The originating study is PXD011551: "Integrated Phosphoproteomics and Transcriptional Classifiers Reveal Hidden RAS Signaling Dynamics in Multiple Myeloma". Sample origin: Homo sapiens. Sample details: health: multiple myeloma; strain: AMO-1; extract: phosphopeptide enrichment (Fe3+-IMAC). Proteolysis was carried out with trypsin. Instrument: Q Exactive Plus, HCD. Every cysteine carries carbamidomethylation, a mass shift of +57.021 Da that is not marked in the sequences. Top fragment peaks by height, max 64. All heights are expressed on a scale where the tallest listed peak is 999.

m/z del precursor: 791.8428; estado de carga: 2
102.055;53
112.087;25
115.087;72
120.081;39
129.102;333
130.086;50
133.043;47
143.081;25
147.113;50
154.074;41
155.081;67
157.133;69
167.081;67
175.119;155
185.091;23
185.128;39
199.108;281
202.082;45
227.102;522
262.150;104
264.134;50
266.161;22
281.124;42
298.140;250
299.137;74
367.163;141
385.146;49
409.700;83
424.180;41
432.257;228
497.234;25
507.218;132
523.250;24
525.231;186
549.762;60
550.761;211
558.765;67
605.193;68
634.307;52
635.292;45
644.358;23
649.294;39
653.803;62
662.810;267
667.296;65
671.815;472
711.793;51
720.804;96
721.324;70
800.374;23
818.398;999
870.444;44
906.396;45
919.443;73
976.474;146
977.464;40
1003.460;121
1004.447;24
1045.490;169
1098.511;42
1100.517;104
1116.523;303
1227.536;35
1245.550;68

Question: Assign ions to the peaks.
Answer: 102.055 = immonium E; 112.087 = immonium R-NH3; 115.087 = a2; 143.081 = b2; 167.081 = internal PS-H2O; 175.119 = y1; 185.091 = internal PS; 199.108 = internal TP; 227.102 = internal PE; 262.150 = y2; 298.140 = internal APE; 409.700 = y8++; 432.257 = y4; 523.250 = y11-H3PO4++; 558.765 = y12-H3PO4++; 634.307 = y6; 667.296 = b8-H3PO4; 671.815 = y14-H3PO4++; 711.793 = y14-H2O++; 720.804 = y14++; 818.398 = y8; 919.443 = y9; 976.474 = y10; 1045.490 = y11-H3PO4; 1116.523 = y12-H3PO4

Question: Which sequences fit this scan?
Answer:
1. AAPEAS[Phospho]GTPSSDAVSR (very strong, 99%)